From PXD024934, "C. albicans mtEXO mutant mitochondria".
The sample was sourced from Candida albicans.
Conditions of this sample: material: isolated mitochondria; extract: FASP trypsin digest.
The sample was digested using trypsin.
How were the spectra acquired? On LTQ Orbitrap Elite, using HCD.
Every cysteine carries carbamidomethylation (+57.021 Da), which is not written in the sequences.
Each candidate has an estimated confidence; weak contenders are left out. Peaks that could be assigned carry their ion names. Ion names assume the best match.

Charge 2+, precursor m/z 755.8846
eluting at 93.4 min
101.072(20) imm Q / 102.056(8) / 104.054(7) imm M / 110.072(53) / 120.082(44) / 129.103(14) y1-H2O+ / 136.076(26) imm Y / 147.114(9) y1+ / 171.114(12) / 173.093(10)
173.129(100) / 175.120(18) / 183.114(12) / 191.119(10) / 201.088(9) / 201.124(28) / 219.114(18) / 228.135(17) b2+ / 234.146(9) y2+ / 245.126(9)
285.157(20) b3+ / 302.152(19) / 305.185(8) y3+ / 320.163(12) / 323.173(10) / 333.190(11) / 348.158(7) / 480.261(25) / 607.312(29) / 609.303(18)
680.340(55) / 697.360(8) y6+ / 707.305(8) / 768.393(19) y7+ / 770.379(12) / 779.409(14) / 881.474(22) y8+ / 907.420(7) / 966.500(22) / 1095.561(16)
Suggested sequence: INGMDVLATYQASK
P(correct): 99%
Monoisotopic mass: 1509.7497 Da
Matched intensity: 23%
Protein match: Pyruvate dehydrogenase E1 component subunit alpha (PDA1, Q5A0Z9)
Protein's organism: Candida albicans
Measured neutral mass: 1509.755 Da